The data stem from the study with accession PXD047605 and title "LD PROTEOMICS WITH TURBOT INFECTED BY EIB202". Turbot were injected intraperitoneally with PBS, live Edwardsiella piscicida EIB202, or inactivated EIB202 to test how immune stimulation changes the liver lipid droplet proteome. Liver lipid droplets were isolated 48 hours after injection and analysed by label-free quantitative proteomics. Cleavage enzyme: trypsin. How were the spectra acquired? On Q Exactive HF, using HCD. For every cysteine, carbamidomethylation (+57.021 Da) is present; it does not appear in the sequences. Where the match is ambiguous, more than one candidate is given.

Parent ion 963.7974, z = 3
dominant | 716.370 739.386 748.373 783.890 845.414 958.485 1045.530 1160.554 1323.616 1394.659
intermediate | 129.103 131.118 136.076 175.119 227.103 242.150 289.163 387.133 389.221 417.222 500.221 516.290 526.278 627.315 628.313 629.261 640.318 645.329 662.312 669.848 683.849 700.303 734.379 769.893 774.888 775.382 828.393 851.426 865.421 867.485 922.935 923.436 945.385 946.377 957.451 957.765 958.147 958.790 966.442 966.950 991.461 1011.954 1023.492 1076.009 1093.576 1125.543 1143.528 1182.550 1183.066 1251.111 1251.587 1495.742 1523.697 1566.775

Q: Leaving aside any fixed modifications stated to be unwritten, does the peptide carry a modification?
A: Yes. The peptide carries the following: deamidation on N15.

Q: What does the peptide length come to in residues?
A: Residues: 24.

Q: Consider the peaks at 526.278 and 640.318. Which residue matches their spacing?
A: The two peaks differ by 114.040; this matches asparagine (N), residue mass 114.043.

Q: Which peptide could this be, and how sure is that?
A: IQFHNVKPECLEAYN[Deamidated]SLEAEVQNR
Estimated confidence: 99%
Competing matches: none in contention

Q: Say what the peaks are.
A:
136.076 → imm. Y
175.119 → y1
227.103 → internal PE
242.150 → b2
289.163 → y2
387.133 → internal PEC
389.221 → b3
417.222 → y3
500.221 → internal PECL
516.290 → y4
526.278 → b4
627.315 → b10^2+
628.313 → y5-NH3
629.261 → internal PECLE
640.318 → b5
645.329 → y5
662.312 → y11^2+
683.849 → b11^2+
716.370 → y6
739.386 → b6
748.373 → b12^2+
774.888 → b13-H2O^2+
775.382 → b13-NH3^2+
783.890 → b13^2+
828.393 → y7-NH3
845.414 → y7
865.421 → b14^2+
867.485 → b7
922.935 → b15^2+
923.436 → b15^2+ iso1
957.451 → b16-H2O^2+
958.485 → y8
966.442 → b16^2+
966.950 → b16^2+ iso1
1011.954 → y17^2+
1045.530 → y9
1076.009 → y18^2+
1093.576 → b9
1125.543 → y19^2+
1143.528 → y10-NH3
1160.554 → y10
1182.550 → y20^2+
1323.616 → y11
1394.659 → y12
1495.742 → b12
1523.697 → y13
1566.775 → b13

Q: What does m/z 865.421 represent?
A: The annotation at m/z 865.421 is b14^2+, which stands for the first 14 residues (IQFHNVKPECLEAY), charge 2+.

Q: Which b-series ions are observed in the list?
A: b2, b3, b4, b5, b6, b7, b9, b10, b11, b12, b13, b14, b15 and b16.

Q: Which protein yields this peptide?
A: Nipsnap homolog 1 (C. elegans) (nipsnap1, A0A8D3DZ58), residues 76 to 99 (shared; other genes: 1).